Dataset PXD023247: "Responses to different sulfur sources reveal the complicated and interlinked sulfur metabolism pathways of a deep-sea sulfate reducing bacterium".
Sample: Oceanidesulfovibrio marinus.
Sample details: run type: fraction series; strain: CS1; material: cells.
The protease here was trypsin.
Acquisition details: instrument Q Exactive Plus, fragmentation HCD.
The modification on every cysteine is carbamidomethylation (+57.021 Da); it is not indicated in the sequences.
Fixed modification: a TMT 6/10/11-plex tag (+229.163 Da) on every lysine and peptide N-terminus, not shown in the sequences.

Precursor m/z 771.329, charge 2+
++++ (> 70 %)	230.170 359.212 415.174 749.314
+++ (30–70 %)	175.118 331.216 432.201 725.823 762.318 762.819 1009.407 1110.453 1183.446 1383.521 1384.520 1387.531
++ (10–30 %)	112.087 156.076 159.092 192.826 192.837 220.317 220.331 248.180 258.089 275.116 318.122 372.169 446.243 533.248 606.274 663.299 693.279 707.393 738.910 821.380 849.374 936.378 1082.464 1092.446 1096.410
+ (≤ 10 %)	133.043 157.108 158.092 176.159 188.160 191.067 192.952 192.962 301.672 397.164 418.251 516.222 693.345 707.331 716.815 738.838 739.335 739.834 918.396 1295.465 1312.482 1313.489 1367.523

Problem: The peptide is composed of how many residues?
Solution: 10 residues in total.

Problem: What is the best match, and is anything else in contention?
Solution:
  ESCGWCTPCR (99%)

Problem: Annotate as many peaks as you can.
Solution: 112.087 is imm(R-NH3); 133.043 is imm(C(cam)); 157.108 is y1-H2O; 158.092 is y1-NH3; 159.092 is imm(W); 175.118 is y1; 230.170 is whole tag; 258.089 is int. PC; 318.122 is y2-NH3; 331.216 is a1; 359.212 is b1; 415.174 is y3-NH3; 418.251 is a2; 432.201 is y3; 446.243 is b2; 516.222 is y4-NH3; 533.248 is y4; 606.274 is b3; 663.299 is b4; 693.279 is y5; 762.318 is prec-H2O++; 762.819 is prec-NH3++; 821.380 is a5; 849.374 is b5; 936.378 is y7; 1009.407 is b6; 1082.464 is a7; 1092.446 is b7-H2O; 1096.410 is y8; 1110.453 is b7; 1183.446 is y9; 1367.523 is b9

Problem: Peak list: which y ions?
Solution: y1, y3, y4, y5, y7, y8 and y9.

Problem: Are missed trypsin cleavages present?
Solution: No.